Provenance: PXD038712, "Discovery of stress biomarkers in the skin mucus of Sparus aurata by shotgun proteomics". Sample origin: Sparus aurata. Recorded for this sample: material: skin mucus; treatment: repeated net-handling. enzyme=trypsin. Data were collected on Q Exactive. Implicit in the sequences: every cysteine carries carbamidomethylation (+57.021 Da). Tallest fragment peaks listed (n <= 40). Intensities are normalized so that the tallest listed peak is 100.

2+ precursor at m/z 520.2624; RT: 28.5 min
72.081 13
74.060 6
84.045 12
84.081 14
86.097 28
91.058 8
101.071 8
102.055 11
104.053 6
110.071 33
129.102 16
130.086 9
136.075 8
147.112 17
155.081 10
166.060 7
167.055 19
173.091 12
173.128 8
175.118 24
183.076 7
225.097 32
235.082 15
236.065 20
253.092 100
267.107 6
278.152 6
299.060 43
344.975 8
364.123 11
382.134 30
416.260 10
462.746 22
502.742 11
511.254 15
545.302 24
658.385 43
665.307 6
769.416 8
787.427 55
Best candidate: DHEIEQLR
Estimated confidence: confident, 99%
Mods: none; Elemental formula: C43H70N14O16; Monoisotopic mass: 1038.5094 Da; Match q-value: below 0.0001; Source protein: Desmoplakin b (LOC115591463, A0A671W225); Position in protein: 1263-1270; Organism: Sparus aurata; Neutral mass: 1038.510 Da; Residues whose order the peaks leave open: Q6-L7
Interpreted peaks: 84.045: Imm-E-H2O, 86.097: Imm-L/I, 101.071: Imm-Q, 102.055: Imm-E, 110.071: Imm-H, 175.118: y1, 225.097: a2, 235.082: b2-H2O, 253.092: b2, 267.107: HE internal, 364.123: b3-H2O, 382.134: b3, 416.260: y3, 462.746: y7++, 511.254: prec-H2O++, 545.302: y4, 658.385: y5, 769.416: y6-H2O, 787.427: y6